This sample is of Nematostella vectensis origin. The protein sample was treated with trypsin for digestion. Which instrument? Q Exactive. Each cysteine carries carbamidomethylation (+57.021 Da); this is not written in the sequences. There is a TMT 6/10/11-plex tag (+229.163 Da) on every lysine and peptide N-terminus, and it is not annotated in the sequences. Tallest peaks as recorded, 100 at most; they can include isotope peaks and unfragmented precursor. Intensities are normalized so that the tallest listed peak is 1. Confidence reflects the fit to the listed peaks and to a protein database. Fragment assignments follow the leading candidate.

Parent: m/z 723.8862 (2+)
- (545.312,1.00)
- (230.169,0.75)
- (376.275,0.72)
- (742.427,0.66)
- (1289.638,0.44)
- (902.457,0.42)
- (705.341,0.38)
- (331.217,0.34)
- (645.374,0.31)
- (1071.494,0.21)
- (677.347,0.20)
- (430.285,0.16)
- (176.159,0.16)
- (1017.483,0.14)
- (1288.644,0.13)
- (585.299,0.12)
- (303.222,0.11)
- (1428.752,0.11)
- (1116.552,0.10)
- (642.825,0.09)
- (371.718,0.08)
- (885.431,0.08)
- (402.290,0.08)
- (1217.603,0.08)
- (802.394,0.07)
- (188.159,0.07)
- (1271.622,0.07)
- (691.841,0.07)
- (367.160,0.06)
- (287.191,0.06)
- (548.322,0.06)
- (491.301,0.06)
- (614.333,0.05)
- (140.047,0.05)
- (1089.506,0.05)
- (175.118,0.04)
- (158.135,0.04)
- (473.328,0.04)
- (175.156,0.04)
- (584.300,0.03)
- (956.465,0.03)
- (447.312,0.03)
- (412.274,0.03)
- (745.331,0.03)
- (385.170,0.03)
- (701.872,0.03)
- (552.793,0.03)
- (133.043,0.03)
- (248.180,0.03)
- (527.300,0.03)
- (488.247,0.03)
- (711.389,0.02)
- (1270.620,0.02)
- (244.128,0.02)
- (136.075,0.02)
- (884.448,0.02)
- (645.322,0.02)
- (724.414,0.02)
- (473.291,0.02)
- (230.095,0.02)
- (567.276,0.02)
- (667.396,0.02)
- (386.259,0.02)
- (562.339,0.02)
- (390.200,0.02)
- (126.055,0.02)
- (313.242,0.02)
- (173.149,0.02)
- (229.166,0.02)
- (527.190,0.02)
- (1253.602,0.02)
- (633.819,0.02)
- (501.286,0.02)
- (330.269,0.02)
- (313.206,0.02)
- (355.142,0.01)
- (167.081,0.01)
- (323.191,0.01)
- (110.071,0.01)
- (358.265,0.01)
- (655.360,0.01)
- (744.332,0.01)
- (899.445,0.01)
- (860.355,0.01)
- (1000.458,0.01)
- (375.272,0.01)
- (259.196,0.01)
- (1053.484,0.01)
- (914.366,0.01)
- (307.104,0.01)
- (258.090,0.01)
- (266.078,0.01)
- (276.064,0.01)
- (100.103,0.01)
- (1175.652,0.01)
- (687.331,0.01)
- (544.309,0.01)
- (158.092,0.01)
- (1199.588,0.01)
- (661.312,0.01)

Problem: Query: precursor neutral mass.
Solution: In daltons, 1445.758, from (m/z − 1.00728) × 2.

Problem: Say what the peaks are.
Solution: imm. C(cam) 133.043 | int CP-CO 230.095 | intact tag 230.169 | int CP 258.090 | int DC 276.064 | a(1) 303.222 | y(4)²⁺ 323.191 | b(1) 331.217 | int CPP 355.142 | y(1)-H2O 358.265 | int PPGD 367.160 | y(5)²⁺ 371.718 | y(1) 376.275 | a(2) 402.290 | b(2)-H2O 412.274 | b(2) 430.285 | y(2)-H2O 473.291 | y(2) 491.301 | b(3)-H2O 527.300 | b(3) 545.312 | y(3) 548.322 | y(4) 645.374 | a(4) 677.347 | b(4)-H2O 687.331 | b(4) 705.341 | y(5) 742.427 | b(5) 802.394 | y(6)-H2O 884.448 | y(6)-NH3 885.431 | b(6) 899.445 | y(6) 902.457 | b(7) 956.465 | y(7)-NH3 1000.458 | y(7) 1017.483 | b(8)-H2O 1053.484 | b(8) 1071.494 | y(8) 1116.552

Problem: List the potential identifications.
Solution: TVDCPPGDK
Conf.: almost certain